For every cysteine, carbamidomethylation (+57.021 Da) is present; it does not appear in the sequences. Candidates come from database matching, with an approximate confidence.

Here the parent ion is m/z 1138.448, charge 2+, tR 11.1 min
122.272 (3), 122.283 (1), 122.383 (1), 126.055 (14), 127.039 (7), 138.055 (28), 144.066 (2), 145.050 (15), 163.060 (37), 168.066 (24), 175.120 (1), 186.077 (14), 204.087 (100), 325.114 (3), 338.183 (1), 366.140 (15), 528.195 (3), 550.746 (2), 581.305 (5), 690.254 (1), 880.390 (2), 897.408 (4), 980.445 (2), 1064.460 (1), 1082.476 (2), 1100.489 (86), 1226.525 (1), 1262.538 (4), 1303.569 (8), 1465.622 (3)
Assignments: HexNAc 204.09, Y1 1100.49, HexNAc fragment 138.06, HexNAc-2H2O 168.07, HexHexNAc 366.14, HexNAc-H2O 186.08, Y2 1303.57, y5 581.31, Y0 897.41, Y3 1465.62, Hex2HexNAc 528.20, Y1^2 550.75, HexNAc fragment 144.07, y1 175.12, y2 338.18
ID: SN[+1378.4757]DSGVYR [90%]
PTMs: an N-glycan of composition HexNAc2Hex6 on N2; Chemical formula: C88H142N14O55; Calculated monoisotopic mass: 2274.8745 Da; Intensity explained: 76%; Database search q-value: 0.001; Source protein: Aggrecan core protein (ACAN, P16112); Order not shown by the fragments: S1-D3, S4-V6

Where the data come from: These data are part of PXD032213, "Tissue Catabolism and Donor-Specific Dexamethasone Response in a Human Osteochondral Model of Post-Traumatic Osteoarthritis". The analysed material came from Homo sapiens. Recorded for this sample: material: articular cartilage; clinical group: normal (Collins grade 0-1); treatment: no treatment; time: 21 days culture; medium: low-glucose phenol red-free DMEM. Digestion of the proteins employed trypsin. Which instrument and fragmentation? Q Exactive HF-X and HCD.